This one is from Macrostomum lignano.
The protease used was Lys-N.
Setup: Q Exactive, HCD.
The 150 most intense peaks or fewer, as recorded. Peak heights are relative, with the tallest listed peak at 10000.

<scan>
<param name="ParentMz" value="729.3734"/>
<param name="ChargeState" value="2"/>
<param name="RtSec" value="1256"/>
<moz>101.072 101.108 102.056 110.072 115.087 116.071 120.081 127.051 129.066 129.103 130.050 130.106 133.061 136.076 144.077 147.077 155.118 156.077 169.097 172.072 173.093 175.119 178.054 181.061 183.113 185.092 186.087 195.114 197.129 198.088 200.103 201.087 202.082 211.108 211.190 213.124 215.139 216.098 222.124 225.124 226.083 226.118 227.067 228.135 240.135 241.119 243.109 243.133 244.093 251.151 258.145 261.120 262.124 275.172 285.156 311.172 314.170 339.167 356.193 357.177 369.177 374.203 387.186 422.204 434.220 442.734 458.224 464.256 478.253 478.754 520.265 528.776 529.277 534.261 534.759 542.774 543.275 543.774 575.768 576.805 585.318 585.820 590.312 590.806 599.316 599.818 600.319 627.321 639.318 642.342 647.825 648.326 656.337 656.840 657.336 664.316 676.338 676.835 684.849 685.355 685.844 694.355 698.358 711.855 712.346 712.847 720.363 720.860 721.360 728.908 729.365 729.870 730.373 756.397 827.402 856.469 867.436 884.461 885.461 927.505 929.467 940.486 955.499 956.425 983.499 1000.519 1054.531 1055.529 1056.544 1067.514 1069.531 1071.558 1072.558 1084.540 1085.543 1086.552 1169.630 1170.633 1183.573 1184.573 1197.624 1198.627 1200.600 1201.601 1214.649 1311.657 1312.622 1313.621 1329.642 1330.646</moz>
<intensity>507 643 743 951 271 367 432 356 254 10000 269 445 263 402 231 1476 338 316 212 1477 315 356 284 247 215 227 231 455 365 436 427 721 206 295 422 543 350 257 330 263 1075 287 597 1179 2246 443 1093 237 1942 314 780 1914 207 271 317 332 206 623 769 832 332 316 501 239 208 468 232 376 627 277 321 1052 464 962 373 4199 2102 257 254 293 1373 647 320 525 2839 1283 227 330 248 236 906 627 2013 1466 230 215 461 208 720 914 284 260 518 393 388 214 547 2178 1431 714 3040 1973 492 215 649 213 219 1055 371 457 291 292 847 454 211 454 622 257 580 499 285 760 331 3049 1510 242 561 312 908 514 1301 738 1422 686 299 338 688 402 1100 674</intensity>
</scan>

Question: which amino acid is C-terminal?
It is alanine (A).

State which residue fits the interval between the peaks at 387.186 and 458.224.
Peak-to-peak difference 71.038; matches alanine (A), residue mass 71.037.

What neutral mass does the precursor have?
A neutral mass of 1456.732 Da follows from (m/z − 1.00728) × 2.

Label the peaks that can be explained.
- 147.077: y2
- 261.120: y3
- 374.203: y4
- 1000.519: y10
- 1071.558: y11
- 1200.600: y12
- 1329.642: y13
- 258.145: b2
- 387.186: b3
- 458.224: b4
- 756.397: b7
- 884.461: b8
- 442.734: b8 2+
- 955.499: b9
- 478.253: b9 2+
- 1084.540: b10
- 542.774: b10 2+
- 1197.624: b11
- 599.316: b11 2+
- 1311.657: b12
- 656.337: b12 2+
- 684.849: b13 2+
- 129.066: y2-H2O
- 243.109: y3-H2O
- 244.093: y3-NH3
- 356.193: y4-H2O
- 357.177: y4-NH3
- 983.499: y10-NH3
- 1054.531: y11-NH3
- 1183.573: y12-NH3
- 1312.622: y13-NH3
- 240.135: b2-H2O
- 241.119: b2-NH3
- 369.177: b3-H2O
- 867.436: b8-NH3
- 434.220: b8-NH3 2+
- 1067.514: b10-NH3
- 534.261: b10-NH3 2+
- 590.312: b11-H2O 2+
- 590.806: b11-NH3 2+
- 647.825: b12-NH3 2+
- 676.338: b13-NH3 2+
- 101.108: a1
- 856.469: a8
- 927.505: a9
- 1056.544: a10
- 1169.630: a11
- 720.363: precursor-H2O 2+
- 720.860: precursor-NH3 2+
- 144.077: internal NG-CO
- 172.072: internal NG
- 173.093: internal EA-CO
- 200.103: internal AQ
- 201.087: internal EA
- 215.139: internal EL-CO
- 225.124: internal EL-H2O
- 228.135: internal LN
- 243.133: internal EL
- 285.156: internal LNG
- 314.170: internal AEL
- 101.072: imm. Q
- 102.056: imm. E
- 262.124: y3 M+1
- 478.754: b9 2+ M+1
- 534.759: b10-NH3 2+ M+1
- 543.275: b10 2+ M+1
- 543.774: b10 2+ M+2
- 599.818: b11 2+ M+1
- 600.319: b11 2+ M+2
- 648.326: b12-NH3 2+ M+1
- 656.840: b12 2+ M+1
- 657.336: b12 2+ M+2
- 676.835: b13-NH3 2+ M+1
- 685.355: b13 2+ M+1
- 721.360: precursor-NH3 2+ M+1
- 885.461: b8 M+1
- 1055.529: y11-NH3 M+1
- 1072.558: y11 M+1
- 1085.543: b10 M+1
- 1086.552: b10 M+2
- 1170.633: a11 M+1
- 1184.573: y12-NH3 M+1
- 1198.627: b11 M+1
- 1201.601: y12 M+1
- 1313.621: y13-NH3 M+1
- 1330.646: y13 M+1

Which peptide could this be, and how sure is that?
KEEAARAQAELNGA
Chance of being right: 0.99

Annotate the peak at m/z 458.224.
What appears at m/z 458.224 is b4, namely the first 4 residues (KEEA), charge 1+.

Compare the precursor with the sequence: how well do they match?
The error is +3.6 ppm, given a calculated m/z of 729.3708.